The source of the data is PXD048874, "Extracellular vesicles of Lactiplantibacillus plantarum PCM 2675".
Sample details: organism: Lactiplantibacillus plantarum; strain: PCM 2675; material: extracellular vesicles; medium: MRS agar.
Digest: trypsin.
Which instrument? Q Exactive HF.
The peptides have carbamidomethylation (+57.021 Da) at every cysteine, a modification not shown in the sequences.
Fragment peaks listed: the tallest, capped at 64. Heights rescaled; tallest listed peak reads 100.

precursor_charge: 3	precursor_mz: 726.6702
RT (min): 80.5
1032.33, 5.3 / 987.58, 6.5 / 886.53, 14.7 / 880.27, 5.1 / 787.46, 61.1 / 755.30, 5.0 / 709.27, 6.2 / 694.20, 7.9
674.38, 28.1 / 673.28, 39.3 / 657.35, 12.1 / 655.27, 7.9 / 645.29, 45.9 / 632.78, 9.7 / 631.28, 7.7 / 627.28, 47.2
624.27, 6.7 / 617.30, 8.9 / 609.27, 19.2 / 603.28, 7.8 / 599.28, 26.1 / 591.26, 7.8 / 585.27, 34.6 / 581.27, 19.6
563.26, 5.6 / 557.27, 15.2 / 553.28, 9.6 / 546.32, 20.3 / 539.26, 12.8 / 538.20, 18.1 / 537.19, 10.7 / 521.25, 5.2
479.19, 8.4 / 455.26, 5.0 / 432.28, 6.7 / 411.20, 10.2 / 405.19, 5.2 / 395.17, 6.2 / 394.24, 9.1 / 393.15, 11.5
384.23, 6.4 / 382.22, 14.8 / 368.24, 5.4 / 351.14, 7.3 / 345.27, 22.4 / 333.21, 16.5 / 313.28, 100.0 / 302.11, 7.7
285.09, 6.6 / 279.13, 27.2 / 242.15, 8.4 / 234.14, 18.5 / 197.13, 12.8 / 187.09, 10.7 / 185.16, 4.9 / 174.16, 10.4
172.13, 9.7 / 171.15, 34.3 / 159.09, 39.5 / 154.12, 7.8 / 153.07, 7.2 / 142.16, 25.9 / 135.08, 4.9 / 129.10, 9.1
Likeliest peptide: (-17.03)-QIWDNDM(+15.99)SDSTVLQNVVSK - confident
Mods: cyclisation to pyroglutamate on the N-terminus and oxidation on M7
Molecular formula: C92H144N24O35S
Error: -2.7 ppm
Bond coverage: 10 of 18
Fragment ions: 234.14 (y_2), 333.21 (y_3), 432.28 (y_4), 546.32 (y_5), 674.38 (y_6), 787.46 (y_7), 394.24 (y_7^2), 886.53 (y_8), 987.58 (y_9), 411.20 (b_3), 755.30 (b_6), 129.10 (y_1-H2O), 657.35 (y_6-NH3), 197.13 (a_2), 455.26 (int VLQN), 159.09 (imm. W)